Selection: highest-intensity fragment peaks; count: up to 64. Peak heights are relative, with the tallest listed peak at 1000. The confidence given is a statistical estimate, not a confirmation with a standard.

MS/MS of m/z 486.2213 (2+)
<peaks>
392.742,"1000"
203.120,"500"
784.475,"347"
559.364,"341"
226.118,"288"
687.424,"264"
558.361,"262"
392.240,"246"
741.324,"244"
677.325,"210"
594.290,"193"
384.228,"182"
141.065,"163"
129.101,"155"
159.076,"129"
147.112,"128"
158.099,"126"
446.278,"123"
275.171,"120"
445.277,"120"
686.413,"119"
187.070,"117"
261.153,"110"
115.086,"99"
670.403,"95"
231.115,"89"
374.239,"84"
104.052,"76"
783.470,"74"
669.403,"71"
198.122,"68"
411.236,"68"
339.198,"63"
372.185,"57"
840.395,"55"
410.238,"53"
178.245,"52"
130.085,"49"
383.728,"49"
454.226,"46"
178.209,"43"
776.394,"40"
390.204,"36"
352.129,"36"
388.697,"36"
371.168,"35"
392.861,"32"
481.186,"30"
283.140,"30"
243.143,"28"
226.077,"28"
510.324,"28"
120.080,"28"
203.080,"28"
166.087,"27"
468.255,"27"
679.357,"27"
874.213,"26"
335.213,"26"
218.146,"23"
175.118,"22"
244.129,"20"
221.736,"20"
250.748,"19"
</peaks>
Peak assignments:
- imm(M), 104.052
- imm(F), 120.080
- y1-H2O, 129.101
- y1-NH3, 130.085
- y1, 147.112
- a2, 203.120
- b2, 231.115
- y2-NH3, 244.129
- y2, 261.153
- y6++, 371.168
- y3-H2O, 372.185
- y3, 390.204
- y5, 594.290
- y6-CH4SO, 677.325
- y6, 741.324
- y7-CH4SO, 776.394
- y7, 840.395
Sequence: MVM(ox)GFENK
Assignment confidence: confident, 99%
Runners-up: -
Modified residues: oxidation on M3 | Formula: C41H66N10O13S2 | Calculated mass: 970.4252 Da | Error: +2.9 ppm | Bonds covered: 6 of 7 | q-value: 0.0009 | Neutral mass: 970.428 Da | Order taken from the database: G4-F5
Probably mixed in: ADPQLAVGAK (2+), giving b2 187.070, y3 275.171, y4 374.239, y5 445.277, y6 558.361, y8 783.470

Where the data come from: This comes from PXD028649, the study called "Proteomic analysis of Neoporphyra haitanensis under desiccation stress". Origin (species): Pyropia haitanensis. The study asks how the intertidal red alga Neoporphyra haitanensis responds at the protein level to desiccation and rehydration cycling. Thalli were air-dried to set relative water contents and then rehydrated. These runs compare fully hydrated thalli with thalli dried to 5% relative water content, using label-free proteomics. Digestion of the proteins employed trypsin. Data were collected with HCD fragmentation on Orbitrap Fusion Lumos.